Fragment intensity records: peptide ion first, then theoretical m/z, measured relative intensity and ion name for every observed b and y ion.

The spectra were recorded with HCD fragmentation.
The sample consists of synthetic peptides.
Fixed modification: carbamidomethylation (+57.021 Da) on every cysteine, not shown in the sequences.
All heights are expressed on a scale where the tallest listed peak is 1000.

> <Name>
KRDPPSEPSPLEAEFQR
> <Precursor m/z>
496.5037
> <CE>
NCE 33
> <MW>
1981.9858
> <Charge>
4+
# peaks
mass=175.119; h=187; assignment=y1
mass=200.619; h=28; assignment=b3²⁺
mass=225.627; h=22; assignment=y3²⁺
mass=285.203; h=16; assignment=b2
mass=290.148; h=12; assignment=y4²⁺
mass=297.672; h=8; assignment=b5²⁺
mass=303.178; h=166; assignment=y2
mass=341.188; h=37; assignment=b6²⁺
mass=400.230; h=288; assignment=b3
mass=405.709; h=175; assignment=b7²⁺
mass=445.230; h=48; assignment=b12³⁺
mass=450.246; h=568; assignment=y3
mass=454.235; h=146; assignment=b8²⁺
mass=497.283; h=148; assignment=b4
mass=497.751; h=1000; assignment=b9²⁺
mass=546.278; h=117; assignment=b10²⁺
mass=579.289; h=420; assignment=y4
mass=602.820; h=222; assignment=b11²⁺
mass=650.326; h=658; assignment=y5
mass=667.341; h=167; assignment=b12²⁺
mass=681.368; h=44; assignment=b6
mass=695.336; h=12; assignment=y12²⁺
mass=702.859; h=30; assignment=b13²⁺
mass=767.381; h=13; assignment=b14²⁺
mass=779.368; h=531; assignment=y6
mass=792.389; h=27; assignment=y14²⁺
mass=810.410; h=260; assignment=b7
mass=892.452; h=62; assignment=y7
mass=907.463; h=30; assignment=b8
mass=989.505; h=16; assignment=y8
mass=994.495; h=69; assignment=b9
END

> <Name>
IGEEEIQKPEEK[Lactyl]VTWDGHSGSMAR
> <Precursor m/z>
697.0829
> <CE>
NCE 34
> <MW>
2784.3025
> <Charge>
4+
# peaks
mass=171.113; h=409; assignment=b2
mass=175.119; h=411; assignment=y1
mass=246.156; h=54; assignment=y2
mass=300.155; h=213; assignment=b3
mass=373.174; h=150; assignment=y7²⁺
mass=377.197; h=130; assignment=y3
mass=401.685; h=285; assignment=y8²⁺
mass=402.177; h=107; assignment=y11³⁺
mass=429.198; h=123; assignment=b4
mass=459.198; h=110; assignment=y9²⁺
mass=521.250; h=305; assignment=y5
mass=552.238; h=153; assignment=y10²⁺
mass=558.241; h=182; assignment=b5
mass=602.762; h=338; assignment=y11²⁺
mass=608.282; h=678; assignment=y6
mass=620.284; h=278; assignment=y16³⁺
mass=652.296; h=161; assignment=y12²⁺
mass=662.983; h=236; assignment=y17³⁺
mass=671.325; h=65; assignment=b6
mass=743.364; h=116; assignment=y19³⁺
mass=745.341; h=99; assignment=y7
mass=752.354; h=90; assignment=y13²⁺
mass=802.362; h=530; assignment=y8
mass=816.875; h=105; assignment=y14²⁺
mass=829.392; h=135; assignment=y21³⁺
mass=881.397; h=63; assignment=y15²⁺
mass=891.413; h=331; assignment=y23³⁺
mass=917.389; h=553; assignment=y9
mass=929.923; h=1000; assignment=y16²⁺
mass=993.971; h=273; assignment=y17²⁺
mass=1058.000; h=94; assignment=y18²⁺
mass=1103.469; h=312; assignment=y10
mass=1204.516; h=725; assignment=y11
mass=1303.585; h=185; assignment=y12
END

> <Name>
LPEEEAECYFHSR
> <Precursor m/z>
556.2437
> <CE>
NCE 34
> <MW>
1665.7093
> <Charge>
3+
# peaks
mass=175.119; h=575; assignment=y1
mass=200.109; h=148; assignment=y3²⁺
mass=211.144; h=204; assignment=b2
mass=262.151; h=570; assignment=y2
mass=273.643; h=90; assignment=y4²⁺
mass=340.187; h=153; assignment=b3
mass=355.174; h=73; assignment=y5²⁺
mass=399.210; h=1000; assignment=y3
mass=435.190; h=234; assignment=y6²⁺
mass=469.229; h=28; assignment=b4
mass=499.711; h=66; assignment=y7²⁺
mass=535.230; h=168; assignment=y8²⁺
mass=546.278; h=999; assignment=y4
mass=598.272; h=17; assignment=b5
mass=599.751; h=94; assignment=y9²⁺
mass=664.272; h=219; assignment=y10²⁺
mass=669.309; h=55; assignment=b6
mass=709.342; h=697; assignment=y5
mass=728.794; h=196; assignment=y11²⁺
mass=777.320; h=229; assignment=y12²⁺
mass=798.352; h=71; assignment=b7
mass=869.372; h=721; assignment=y6
mass=958.382; h=17; assignment=b8
mass=998.415; h=451; assignment=y7
mass=1069.452; h=456; assignment=y8
mass=1198.495; h=248; assignment=y9
mass=1327.537; h=168; assignment=y10
mass=1456.580; h=59; assignment=y11
END

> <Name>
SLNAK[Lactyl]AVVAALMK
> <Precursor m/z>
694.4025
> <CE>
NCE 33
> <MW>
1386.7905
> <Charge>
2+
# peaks
mass=147.113; h=120; assignment=y1
mass=201.123; h=336; assignment=b2
mass=278.153; h=226; assignment=y2
mass=315.166; h=359; assignment=b3
mass=329.182; h=13; assignment=b6²⁺
mass=386.203; h=534; assignment=b4
mass=391.237; h=186; assignment=y3
mass=462.274; h=226; assignment=y4
mass=499.287; h=12; assignment=b10²⁺
mass=501.804; h=65; assignment=y9²⁺
mass=533.312; h=328; assignment=y5
mass=537.323; h=14; assignment=y10²⁺
mass=586.320; h=71; assignment=b5
mass=632.380; h=398; assignment=y6
mass=657.357; h=28; assignment=b6
mass=731.448; h=425; assignment=y7
mass=756.425; h=14; assignment=b7
mass=802.486; h=1000; assignment=y8
mass=997.568; h=16; assignment=b10
mass=1002.602; h=515; assignment=y9
mass=1073.639; h=302; assignment=y10
mass=1187.682; h=239; assignment=y11
END

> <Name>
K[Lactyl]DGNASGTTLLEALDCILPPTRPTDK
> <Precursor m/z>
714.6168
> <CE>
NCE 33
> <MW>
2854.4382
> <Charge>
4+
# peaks
mass=147.113; h=33; assignment=y1
mass=187.090; h=9; assignment=b3²⁺
mass=262.140; h=9; assignment=y2
mass=316.150; h=47; assignment=b2
mass=407.725; h=21; assignment=y7²⁺
mass=456.251; h=225; assignment=y8²⁺
mass=460.240; h=30; assignment=y4
mass=487.215; h=25; assignment=b4
mass=512.793; h=42; assignment=y9²⁺
mass=558.252; h=58; assignment=b5
mass=569.335; h=13; assignment=y10²⁺
mass=616.341; h=16; assignment=y5
mass=645.284; h=19; assignment=b6
mass=702.305; h=42; assignment=b7
mass=717.389; h=19; assignment=y6
mass=814.442; h=163; assignment=y7
mass=911.495; h=1000; assignment=y8
mass=1024.579; h=183; assignment=y9
mass=1130.569; h=27; assignment=b11
mass=1137.663; h=27; assignment=y10
mass=1185.123; h=26; assignment=y22²⁺
END